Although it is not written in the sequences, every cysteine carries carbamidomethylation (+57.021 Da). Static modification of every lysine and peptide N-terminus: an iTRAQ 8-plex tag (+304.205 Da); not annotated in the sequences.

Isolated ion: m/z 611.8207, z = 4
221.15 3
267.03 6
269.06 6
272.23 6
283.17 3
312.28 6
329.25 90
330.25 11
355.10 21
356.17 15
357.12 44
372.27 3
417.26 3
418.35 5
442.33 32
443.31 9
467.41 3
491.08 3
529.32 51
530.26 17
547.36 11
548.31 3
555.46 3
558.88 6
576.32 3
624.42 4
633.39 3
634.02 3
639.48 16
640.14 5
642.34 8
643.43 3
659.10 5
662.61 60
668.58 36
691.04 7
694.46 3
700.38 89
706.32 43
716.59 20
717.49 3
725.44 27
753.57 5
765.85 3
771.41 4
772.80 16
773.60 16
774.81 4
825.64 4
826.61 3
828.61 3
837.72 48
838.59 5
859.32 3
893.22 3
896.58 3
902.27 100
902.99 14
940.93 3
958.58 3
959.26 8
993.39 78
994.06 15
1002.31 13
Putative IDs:
1) LEYDAYRTDLEELSLGPR (confidence 0.99)
Mods: only the fixed ones | Formula: C101[13C]7H170N27[15N]O36 | Calculated mass: 2443.2538 Da | Matched intensity: 43% | Protein match: Arfaptin-2 (Arfip2, Q6AY65) | Position in protein: 233-250 | Stretches of unproven order: Y3-D4, Y6-D9, P17-R18
Peak identities:
221.15 3 = n/a
267.03 6 = n/a
269.06 6 = n/a
272.23 6 = y2
283.17 3 = n/a
312.28 6 = n/a
329.25 90 = y3
330.25 11 = n/a
355.10 21 = n/a
356.17 15 = n/a
357.12 44 = n/a
372.27 3 = n/a
417.26 3 = n/a
418.35 5 = b1
442.33 32 = y4
443.31 9 = y4 iso1
467.41 3 = n/a
491.08 3 = n/a
529.32 51 = y5
530.26 17 = y5 iso1
547.36 11 = b2
548.31 3 = b2 iso1
555.46 3 = n/a
558.88 6 = n/a
576.32 3 = n/a
624.42 4 = y6-H2O
633.39 3 = n/a
634.02 3 = n/a
639.48 16 = n/a
640.14 5 = n/a
642.34 8 = y6
643.43 3 = y6 iso1
659.10 5 = n/a
662.61 60 = n/a
668.58 36 = n/a
691.04 7 = n/a
694.46 3 = n/a
700.38 89 = n/a
706.32 43 = n/a
716.59 20 = b9++
717.49 3 = n/a
725.44 27 = n/a
753.57 5 = n/a
765.85 3 = n/a
771.41 4 = y7
772.80 16 = b10++
773.60 16 = n/a
774.81 4 = n/a
825.64 4 = b4
826.61 3 = n/a
828.61 3 = n/a
837.72 48 = b11++
838.59 5 = n/a
859.32 3 = n/a
893.22 3 = n/a
896.58 3 = b5
902.27 100 = b12++
902.99 14 = n/a
940.93 3 = n/a
958.58 3 = b13++
959.26 8 = n/a
993.39 78 = n/a
994.06 15 = n/a
1002.31 13 = b14++

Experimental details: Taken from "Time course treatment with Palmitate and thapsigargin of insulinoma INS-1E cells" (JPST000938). Derived from Rattus rattus. Experimental condition: material: INS-1E insulinoma cells; strain: INS-1E. Digestion protease: trypsin. Instrument: LTQ Orbitrap Velos (fragmentation by CID). MS2 resolution: low (0.5 m/z tolerance).